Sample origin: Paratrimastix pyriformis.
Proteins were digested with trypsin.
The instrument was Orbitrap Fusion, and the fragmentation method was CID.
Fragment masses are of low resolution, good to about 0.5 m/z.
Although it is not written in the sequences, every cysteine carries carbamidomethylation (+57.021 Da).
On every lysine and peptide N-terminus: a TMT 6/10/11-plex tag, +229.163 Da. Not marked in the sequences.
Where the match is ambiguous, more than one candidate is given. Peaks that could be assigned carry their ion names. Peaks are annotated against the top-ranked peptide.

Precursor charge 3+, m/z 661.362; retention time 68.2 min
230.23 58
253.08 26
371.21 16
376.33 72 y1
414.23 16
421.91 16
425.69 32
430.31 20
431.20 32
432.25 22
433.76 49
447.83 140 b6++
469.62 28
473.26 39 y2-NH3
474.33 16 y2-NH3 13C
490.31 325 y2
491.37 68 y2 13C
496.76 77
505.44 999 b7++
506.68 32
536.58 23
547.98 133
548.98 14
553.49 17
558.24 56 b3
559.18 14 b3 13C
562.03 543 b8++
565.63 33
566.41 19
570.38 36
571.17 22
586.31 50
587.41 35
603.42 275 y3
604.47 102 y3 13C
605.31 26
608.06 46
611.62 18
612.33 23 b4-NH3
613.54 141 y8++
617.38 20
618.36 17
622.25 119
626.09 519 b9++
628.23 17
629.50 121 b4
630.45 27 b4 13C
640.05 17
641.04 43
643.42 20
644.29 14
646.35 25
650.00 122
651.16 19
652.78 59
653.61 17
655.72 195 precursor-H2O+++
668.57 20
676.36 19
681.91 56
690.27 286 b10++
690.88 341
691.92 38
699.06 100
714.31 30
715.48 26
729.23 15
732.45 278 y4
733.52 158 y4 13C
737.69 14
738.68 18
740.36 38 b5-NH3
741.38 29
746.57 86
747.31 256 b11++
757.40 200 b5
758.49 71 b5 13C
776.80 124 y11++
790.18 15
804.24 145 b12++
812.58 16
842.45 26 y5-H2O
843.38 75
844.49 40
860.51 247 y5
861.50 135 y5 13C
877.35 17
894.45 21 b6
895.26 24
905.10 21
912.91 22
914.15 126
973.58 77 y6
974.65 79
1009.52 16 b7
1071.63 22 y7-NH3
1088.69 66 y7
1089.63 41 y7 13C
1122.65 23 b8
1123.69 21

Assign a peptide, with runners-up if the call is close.
1) EAQAQHDIQELNK [99%]

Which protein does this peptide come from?
Ubiquitin carboxyl-terminal hydrolase 7 (PAPYR_10420, A0ABQ8UAX6), residues 318 to 330.